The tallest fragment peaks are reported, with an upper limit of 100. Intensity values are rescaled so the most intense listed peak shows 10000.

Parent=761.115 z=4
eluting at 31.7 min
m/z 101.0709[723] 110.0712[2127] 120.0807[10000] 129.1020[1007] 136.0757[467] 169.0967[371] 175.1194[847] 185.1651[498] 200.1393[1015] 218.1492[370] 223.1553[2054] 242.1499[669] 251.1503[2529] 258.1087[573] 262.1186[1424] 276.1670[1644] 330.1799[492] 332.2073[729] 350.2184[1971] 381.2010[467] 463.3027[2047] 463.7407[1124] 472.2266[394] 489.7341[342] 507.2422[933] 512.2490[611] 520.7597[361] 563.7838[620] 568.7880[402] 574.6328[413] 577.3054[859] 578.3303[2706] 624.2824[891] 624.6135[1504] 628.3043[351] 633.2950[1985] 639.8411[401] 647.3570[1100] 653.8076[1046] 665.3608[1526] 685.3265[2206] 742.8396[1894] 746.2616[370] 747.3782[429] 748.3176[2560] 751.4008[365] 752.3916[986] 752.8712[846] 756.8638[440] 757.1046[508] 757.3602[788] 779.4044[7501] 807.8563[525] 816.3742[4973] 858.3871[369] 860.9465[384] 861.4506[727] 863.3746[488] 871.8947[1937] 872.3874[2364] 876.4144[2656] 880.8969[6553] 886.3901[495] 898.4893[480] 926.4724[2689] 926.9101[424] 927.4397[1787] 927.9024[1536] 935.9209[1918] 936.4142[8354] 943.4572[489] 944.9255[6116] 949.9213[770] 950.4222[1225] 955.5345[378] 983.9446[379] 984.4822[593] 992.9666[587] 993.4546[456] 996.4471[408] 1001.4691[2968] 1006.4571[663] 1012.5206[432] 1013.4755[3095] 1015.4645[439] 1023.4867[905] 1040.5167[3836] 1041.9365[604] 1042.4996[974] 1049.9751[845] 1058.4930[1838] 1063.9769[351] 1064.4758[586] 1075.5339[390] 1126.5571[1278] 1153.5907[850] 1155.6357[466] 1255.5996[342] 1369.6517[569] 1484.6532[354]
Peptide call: HIVIDSNFNIQEFDNELHKDNNETR
Conf.: 99%
Calculated mass: 3040.4275 Da | Matched intensity: 79% | Backbone bonds with an ion: 21 of 24 | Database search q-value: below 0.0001 | Taxon: Akkermansia muciniphila | Neutral mass: 3040.431 Da | Order not shown by the fragments: H1-I2, N21-E23
Fragment assignments: imm. Q at 101.07; imm. H at 110.07; imm. F at 120.08; y1 at 175.12; a2 at 223.16; internal IQ at 242.15; b2 at 251.15; internal QE at 258.11; internal NF at 262.12; y2 at 276.17; b3-H2O at 332.21; b3 at 350.22; b7-H2O(2+) at 381.20; b4 at 463.30; b8(2+) at 463.74; y8(2+) at 507.24; b9-NH3(2+) at 512.25; b9(2+) at 520.76; y9(2+) at 563.78; b10-NH3(2+) at 568.79; b10(2+) at 577.31; b5 at 578.33; y10(2+) at 628.30; y5 at 633.30; b6-H2O at 647.36; b6 at 665.36; y11(2+) at 685.33; y12(2+) at 742.84; y6 at 748.32; prec-NH3(4+) at 756.86; b7 at 779.40; y13-NH3(2+) at 807.86; y13(2+) at 816.37; y14-H2O(2+) at 871.89; y14-NH3(2+) at 872.39; y7 at 876.41; y14(2+) at 880.90; b8 at 926.47; y15-H2O(2+) at 935.92; y15-NH3(2+) at 936.41; y15(2+) at 944.93; y8-NH3 at 996.45; y16(2+) at 1001.47; a9 at 1012.52; y8 at 1013.48; b9-NH3 at 1023.49; b9 at 1040.52; y17-NH3(2+) at 1049.98; y17(2+) at 1058.49; y9 at 1126.56; b10 at 1153.59; y10 at 1255.60; y11 at 1369.65

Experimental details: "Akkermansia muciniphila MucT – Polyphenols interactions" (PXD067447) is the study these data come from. The sample was taken from Akkermansia muciniphila ATCC BAA-835. Digested with trypsin. Spectra were acquired by HCD fragmentation; the instrument was Orbitrap Exploris 480.